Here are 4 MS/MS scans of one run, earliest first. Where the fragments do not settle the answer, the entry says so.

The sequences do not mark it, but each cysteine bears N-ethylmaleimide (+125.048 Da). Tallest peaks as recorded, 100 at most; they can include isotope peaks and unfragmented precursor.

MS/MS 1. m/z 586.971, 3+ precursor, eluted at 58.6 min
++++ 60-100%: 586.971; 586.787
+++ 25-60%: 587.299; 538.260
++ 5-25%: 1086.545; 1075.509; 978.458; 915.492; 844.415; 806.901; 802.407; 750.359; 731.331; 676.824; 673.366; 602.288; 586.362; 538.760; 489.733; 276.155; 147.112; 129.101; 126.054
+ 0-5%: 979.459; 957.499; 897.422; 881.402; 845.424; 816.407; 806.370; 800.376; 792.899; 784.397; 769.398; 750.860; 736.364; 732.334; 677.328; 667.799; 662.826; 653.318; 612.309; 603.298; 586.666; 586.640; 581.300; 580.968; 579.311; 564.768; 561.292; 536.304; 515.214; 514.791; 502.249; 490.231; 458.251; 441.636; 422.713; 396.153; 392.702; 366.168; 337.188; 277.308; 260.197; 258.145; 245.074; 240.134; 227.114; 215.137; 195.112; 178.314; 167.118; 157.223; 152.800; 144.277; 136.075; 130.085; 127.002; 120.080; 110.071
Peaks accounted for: 147.112 y1 +K, 260.197 y2 +L, 536.304 y4 +EF, 673.366 y5 +H, 337.188 y5(2+), 802.407 y6 +E, 915.492 y7 +L, 458.251 y7(2+), 514.791 y8(2+) +L, 579.311 y9(2+) +E, 602.288 b6, 731.331 b7 +E, 366.168 b7(2+), 844.415 b8 +L, 422.713 b8(2+), 957.499 b9 +L, 1086.545 b10 +E, 612.309 b11(2+) +H, 676.824 b12(2+) +E, 750.359 b13(2+) +F, 806.901 b14(2+) +L, 129.101 y1-18, 130.085 y1-17, 784.397 y6-18, 392.702 y6-18(2+), 227.114 b2-17, 580.968 prec-18(3+), 586.971 prec(3+), 245.074 int DE, 396.153 int EHE, 110.071 immonium H, 120.080 immonium F, 581.300 prec-18(3+) iso1, 677.328 b12(2+) iso1, 732.334 b7 iso1, 750.860 b13(2+) iso1, 845.424 b8 iso1
Peptide: SRATADELLEHEFLK (confidence 99%)
Chemical formula: C77H123N21O26 | Monoisotopic mass: 1757.8948 Da | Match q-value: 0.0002 | Stretches of unproven order: S1-D6

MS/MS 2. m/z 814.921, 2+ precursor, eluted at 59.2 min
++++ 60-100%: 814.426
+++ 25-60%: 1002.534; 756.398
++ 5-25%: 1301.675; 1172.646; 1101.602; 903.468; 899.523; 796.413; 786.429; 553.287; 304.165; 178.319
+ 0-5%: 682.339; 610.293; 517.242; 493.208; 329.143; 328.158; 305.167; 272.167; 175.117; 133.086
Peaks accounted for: 175.117 y1 +R, 756.398 y8, 903.468 y9 +F, 1002.534 y10 +V, 1101.602 y11 +V, 1172.646 y12 +A, 1301.675 y13 +E, 328.158 b3 +AQQ, 610.293 b6-17, 329.143 int QEA
Peptide: AQQEAVVFPGAAGIDR (confidence 90%)
Chemical formula: C71H113N21O23 | Monoisotopic mass: 1627.8318 Da | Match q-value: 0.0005 | Stretches of unproven order: A1-Q3, P9-D15

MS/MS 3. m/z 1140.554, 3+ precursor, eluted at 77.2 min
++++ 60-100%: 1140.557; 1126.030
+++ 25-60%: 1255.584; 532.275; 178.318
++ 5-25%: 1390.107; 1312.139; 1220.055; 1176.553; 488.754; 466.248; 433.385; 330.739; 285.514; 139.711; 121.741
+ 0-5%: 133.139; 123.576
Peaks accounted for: 1126.030 y20(2+), 1176.553 y21(2+) +T, 1220.055 y22(2+) +S, 1255.584 y23(2+) +A, 1312.139 y24(2+) +L, 1140.557 prec(3+)
Peptide: AQEAVQAVLASTPPPAVSHPYAGESAEWICSK (confidence 30%); else AQEAVQAVLASTPPPAVSHPYAGESAEWLCSK (confidence 30%); else another sequence or form (confidence 40%)
These differ only by I and L, which have the same mass.

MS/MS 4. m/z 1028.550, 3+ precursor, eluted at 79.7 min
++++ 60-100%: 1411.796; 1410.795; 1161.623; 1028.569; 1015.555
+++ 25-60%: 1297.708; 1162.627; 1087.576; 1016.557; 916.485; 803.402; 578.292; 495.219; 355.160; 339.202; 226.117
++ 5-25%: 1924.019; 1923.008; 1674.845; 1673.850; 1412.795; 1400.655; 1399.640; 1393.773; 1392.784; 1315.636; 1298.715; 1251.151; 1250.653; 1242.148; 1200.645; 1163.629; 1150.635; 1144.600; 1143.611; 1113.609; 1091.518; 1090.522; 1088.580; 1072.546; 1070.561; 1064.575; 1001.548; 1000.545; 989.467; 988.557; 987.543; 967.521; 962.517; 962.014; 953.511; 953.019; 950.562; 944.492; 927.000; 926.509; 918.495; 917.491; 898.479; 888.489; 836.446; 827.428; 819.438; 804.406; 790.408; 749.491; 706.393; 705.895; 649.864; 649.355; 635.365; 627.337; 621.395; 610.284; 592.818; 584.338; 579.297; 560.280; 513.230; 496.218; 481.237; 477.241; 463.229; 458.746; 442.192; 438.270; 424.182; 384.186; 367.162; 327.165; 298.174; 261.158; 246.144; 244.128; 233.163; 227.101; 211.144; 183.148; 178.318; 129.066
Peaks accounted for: 246.144 y3 +VGA, 584.338 y6 +PQL, 967.521 y10, 1064.575 y11 +P, 1161.623 y12 +P, 1673.850 y17, 261.158 b2 +LF, 790.408 b7, 1000.545 b9 +PI, 1087.576 b10 +S, 592.818 b11(2+) +P, 1297.708 b12 +L, 649.355 b12(2+), 1410.795 b13 +L, 705.895 b13(2+), 926.509 b17(2+), 1923.008 b18 +A, 962.014 b18(2+), 1250.653 b24(2+), 129.066 y2-18, 1143.611 y12-18, 1144.600 y12-17, 1070.561 b10-17, 1392.784 b13-18, 953.019 b18-18(2+), 953.511 b18-17(2+), 1242.148 b24-17(2+), 233.163 a2, 298.174 int PIS, 327.165 int QTP, 339.202 int PQL, 355.160 int PEQ, 384.186 int QSAP, 438.270 int PQLV, 442.192 int PEQS, 477.241 int PPPGQ, 481.237 int PPGQT, 513.230 int PEQSA, 578.292 int PPPGQT, 610.284 int PEQSAP, 621.395 int PISPLL, 579.297 int PPPGQT iso1, 706.393 b13(2+) iso1, 962.517 b18(2+) iso1, 1001.548 b9 iso1, 1088.580 b10 iso1, 1162.627 y12 iso1, 1163.629 y12 iso2, 1251.151 b24(2+) iso1, 1298.715 b12 iso1, 1411.796 b13 iso1, 1412.795 b13 iso2, 1674.845 y17 iso1, 1924.019 b18 iso1
Peptide: LFAESNKPISPLLPEQSAPPPGQTPQLVGA (confidence 99%)
Chemical formula: C140H223N35O43 | Monoisotopic mass: 3082.6339 Da | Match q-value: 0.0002 | Stretches of unproven order: L1-F2, A3-K7, P8-I9, P14-S17, P21-T24, P25-L27, V28-A30

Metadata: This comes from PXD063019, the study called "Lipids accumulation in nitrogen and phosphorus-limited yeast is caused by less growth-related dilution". The study covers Yarrowia lipolytica and Rhodotorula toruloides. Cryomilled cells lysed in SDS, reduced, NEM-alkylated, methanol-chloroform precipitated, UPS2 spiked, LysC/trypsin digested, medium-pH reverse-phase fractionated into 24 fractions; label-free DDA on nLC-1200 with Orbitrap Fusion Lumos, 90-min gradient. Recorded for this sample: strain: IFO0880; material: cells; method: label-free data-dependent acquisition, Orbitrap Fusion Lumos. The sample was digested using trypsin. Fragmentation by HCD.